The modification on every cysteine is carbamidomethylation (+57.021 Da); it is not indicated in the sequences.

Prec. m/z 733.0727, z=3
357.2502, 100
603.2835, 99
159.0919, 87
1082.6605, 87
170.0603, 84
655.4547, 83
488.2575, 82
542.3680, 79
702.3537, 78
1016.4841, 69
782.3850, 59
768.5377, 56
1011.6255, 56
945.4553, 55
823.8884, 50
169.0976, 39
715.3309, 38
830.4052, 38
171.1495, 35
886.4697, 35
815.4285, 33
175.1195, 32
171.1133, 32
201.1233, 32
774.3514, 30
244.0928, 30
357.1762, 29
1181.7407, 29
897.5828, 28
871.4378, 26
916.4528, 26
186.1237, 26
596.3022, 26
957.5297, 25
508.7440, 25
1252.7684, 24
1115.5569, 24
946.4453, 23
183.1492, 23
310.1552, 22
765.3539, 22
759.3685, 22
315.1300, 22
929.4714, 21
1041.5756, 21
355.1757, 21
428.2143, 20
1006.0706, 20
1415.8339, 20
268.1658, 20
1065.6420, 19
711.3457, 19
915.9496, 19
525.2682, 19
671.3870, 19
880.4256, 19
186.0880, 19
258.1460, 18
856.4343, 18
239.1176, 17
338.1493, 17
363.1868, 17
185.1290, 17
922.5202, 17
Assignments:
* 159.0919 = imm. W
* 169.0976 = internal PA
* 171.1133 = internal AV
* 186.0880 = internal AN
* 186.1237 = internal GK
* 244.0928 = internal NE
* 268.1658 = internal PAV
* 315.1300 = internal ANE
* 355.1757 = b3+
* 357.1762 = internal VQE
* 357.2502 = y3+
* 428.2143 = internal AVQE
* 525.2682 = internal PAVQE
* 542.3680 = y5+
* 596.3022 = internal PAVQEA
* 655.4547 = y6+
* 711.3457 = b6+
* 765.3539 = b7-NH3+
* 768.5377 = y7+
* 782.3850 = b7+
* 897.5828 = y8+
* 945.4553 = b8+
* 957.5297 = y18++
* 1006.0706 = y19++
* 1011.6255 = y9+
* 1016.4841 = b9+
* 1065.6420 = y10-NH3+
* 1082.6605 = y10+
* 1115.5569 = b10+
* 1181.7407 = y11+
* 1252.7684 = y12+
* 1415.8339 = y13+
Suggested sequence: WPAVQEAYAVANELLGKPIK [0.99]
Modifications: none | Calculated mass: 2196.1943 Da | Precursor error: +0.9 ppm | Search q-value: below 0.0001 | Taxon: Frankia alni | Measured neutral mass: 2196.196 Da | Stretches of unproven order: V4-E6, G16-K17, P18-K20

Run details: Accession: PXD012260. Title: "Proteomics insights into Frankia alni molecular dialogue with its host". The sample was taken from Frankia alni ACN14a. Experimental condition: strain: ACN14a. Peptides were generated by digestion with trypsin. Acquisition instrument: Q Exactive.